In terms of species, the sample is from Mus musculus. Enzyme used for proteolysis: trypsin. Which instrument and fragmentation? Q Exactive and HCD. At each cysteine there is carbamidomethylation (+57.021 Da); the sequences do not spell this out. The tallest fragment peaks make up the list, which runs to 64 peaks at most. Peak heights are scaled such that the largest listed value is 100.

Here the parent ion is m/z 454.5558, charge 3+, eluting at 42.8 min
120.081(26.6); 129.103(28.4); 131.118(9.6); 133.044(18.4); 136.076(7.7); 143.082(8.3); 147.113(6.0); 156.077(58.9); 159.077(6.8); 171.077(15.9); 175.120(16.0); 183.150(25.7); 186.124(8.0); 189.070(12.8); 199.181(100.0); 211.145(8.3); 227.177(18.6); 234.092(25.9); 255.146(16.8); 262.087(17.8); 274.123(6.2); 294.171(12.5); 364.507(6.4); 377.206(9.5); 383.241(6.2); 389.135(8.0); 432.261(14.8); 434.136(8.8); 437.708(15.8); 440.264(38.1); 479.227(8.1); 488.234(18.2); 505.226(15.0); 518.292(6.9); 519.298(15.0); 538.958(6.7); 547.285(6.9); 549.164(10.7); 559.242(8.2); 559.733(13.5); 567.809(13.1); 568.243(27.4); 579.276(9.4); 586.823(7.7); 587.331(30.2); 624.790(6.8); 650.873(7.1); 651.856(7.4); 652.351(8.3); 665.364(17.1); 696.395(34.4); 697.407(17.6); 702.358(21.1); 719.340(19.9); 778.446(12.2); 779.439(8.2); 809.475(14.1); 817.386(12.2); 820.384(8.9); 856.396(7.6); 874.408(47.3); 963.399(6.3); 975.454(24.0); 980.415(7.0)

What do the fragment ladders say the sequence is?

The precursor at m/z 454.5558, charge 3+, has a neutral mass of 1360.646 Da.

From a start of water plus a proton (19.018), the y ions read from the C-terminal end:
y1 156.077: +137.059 = H
y2 255.146: +99.069 = V
y3 383.241: +128.095 = K
y4 440.264: +57.023 = G
y5 587.331: +147.067 = F
y6 702.358: +115.027 = D
y7 817.386: +115.028 = D
y8 874.408: +57.022 = G
y9 975.454: +101.046 = T
Spacing between the final y ion and MH+: 386.20 = residues left unassigned

What the steps support is <gap 386.20>TGDDFGKVH; they leave the rest open.

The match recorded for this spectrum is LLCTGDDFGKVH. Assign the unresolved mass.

- LLC(+57.02): calculated 386.199, observed 386.20
The whole peptide comes to 1360.645 Da, against 1360.646 measured.

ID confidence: 99%
Identified fragments: y1 at 156.077, y2 at 255.146, y3 at 383.241, y4 at 440.264, y5 at 587.331, y5++ at 294.171, y6 at 702.358, y7 at 817.386, y8 at 874.408, y8++ at 437.708, y9 at 975.454, y9++ at 488.234, y10++ at 568.243, y11++ at 624.790, b2 at 227.177, y8-H2O at 856.396, y9-H2O++ at 479.227, y10-H2O++ at 559.242, y10-NH3++ at 559.733, a2 at 199.181, int(TG) at 159.077, int(GK) at 186.124, int(CT-CO) at 234.092, int(CT) at 262.087, int(LC) at 274.123, int(TGDD) at 389.135, int(FGKV) at 432.261, int(CTGD) at 434.136, F immonium at 120.081, C(cam) immonium at 133.044